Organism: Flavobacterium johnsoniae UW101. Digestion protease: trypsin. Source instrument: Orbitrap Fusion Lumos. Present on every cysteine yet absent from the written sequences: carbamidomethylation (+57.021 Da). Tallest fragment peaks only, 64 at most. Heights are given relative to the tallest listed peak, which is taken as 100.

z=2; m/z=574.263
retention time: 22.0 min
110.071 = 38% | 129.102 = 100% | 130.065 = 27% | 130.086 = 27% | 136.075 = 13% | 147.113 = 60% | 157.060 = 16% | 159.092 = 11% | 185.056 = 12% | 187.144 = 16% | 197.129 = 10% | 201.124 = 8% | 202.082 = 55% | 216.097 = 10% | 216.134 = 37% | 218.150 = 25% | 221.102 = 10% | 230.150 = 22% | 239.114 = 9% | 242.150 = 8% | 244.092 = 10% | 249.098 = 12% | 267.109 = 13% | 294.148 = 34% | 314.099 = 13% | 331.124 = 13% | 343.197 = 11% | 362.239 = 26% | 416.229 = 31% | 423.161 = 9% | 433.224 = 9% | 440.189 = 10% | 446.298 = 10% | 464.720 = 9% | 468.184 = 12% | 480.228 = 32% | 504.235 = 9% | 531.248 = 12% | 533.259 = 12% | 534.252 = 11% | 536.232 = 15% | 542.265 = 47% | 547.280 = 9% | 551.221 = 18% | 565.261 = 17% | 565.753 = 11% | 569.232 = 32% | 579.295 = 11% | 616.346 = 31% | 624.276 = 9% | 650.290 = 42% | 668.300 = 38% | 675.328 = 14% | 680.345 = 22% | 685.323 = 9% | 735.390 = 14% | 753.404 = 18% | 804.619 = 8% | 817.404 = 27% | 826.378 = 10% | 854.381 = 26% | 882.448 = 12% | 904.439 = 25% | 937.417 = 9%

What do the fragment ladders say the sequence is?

The precursor's neutral mass is 1146.511 Da, given m/z 574.263 and charge 2+.

y series, C-terminal residue first, counted from water plus a proton (19.018):
y1 147.113: +128.095 = K
y2 294.148: +147.035 = M(+15.99)
y3 480.228: +186.080 = W
y4 579.295: +99.067 = V
y5 680.345: +101.050 = T
y6 817.404: +137.059 = H
Spacing between the final y ion and MH+: 330.11 = a gap (residues unknown)

Reading the b ions from the N-terminus, with a proton (1.007) as the start:
b2 202.082: +201.075 = possibly N + S (order not shown)
b3 331.124: +129.042 = E
b4 468.184: +137.060 = H
b5 569.232: +101.048 = T
b6 668.300: +99.068 = V
b7 854.381: +186.081 = W
From the final b ion to the whole peptide (MH+ minus water): 275.13 = possibly F + Q, or K + M(+15.99) (order not shown)

These steps get as far as (201.075 Da)EHTVWM[Oxidation]K, leaving the gaps open.

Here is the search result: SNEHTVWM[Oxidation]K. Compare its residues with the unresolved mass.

Gap 201.075 -> SN (201.075)
The peptide's calculated mass is 1146.513 Da.

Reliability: very strong, 99%
Peaks accounted for: [(110.071, "imm. H"), (129.102, "y1-H2O"), (130.086, "y1-NH3"), (147.113, "y1"), (159.092, "imm. W"), (185.056, "b2-NH3"), (201.124, "internal TV"), (202.082, "b2"), (216.097, "internal NE-CO"), (221.102, "internal HT-H2O"), (230.150, "y2-CH4SO"), (239.114, "internal HT"), (244.092, "internal NE"), (249.098, "internal EH-H2O"), (267.109, "internal EH"), (294.148, "y2"), (314.099, "b3-NH3"), (331.124, "b3"), (416.229, "y3-CH4SO"), (440.189, "a4"), (464.720, "y7-H2O 2+"), (468.184, "b4"), (480.228, "y3"), (542.265, "precursor-CH4SO 2+"), (551.221, "b5-H2O"), (565.261, "precursor-H2O 2+"), (565.753, "precursor-NH3 2+"), (569.232, "b5"), (579.295, "y4"), (616.346, "y5-CH4SO"), (650.290, "b6-H2O"), (668.300, "b6"), (680.345, "y5"), (753.404, "y6-CH4SO"), (817.404, "y6"), (854.381, "b7"), (882.448, "y7-CH4SO"), (937.417, "b8-CH4SO")]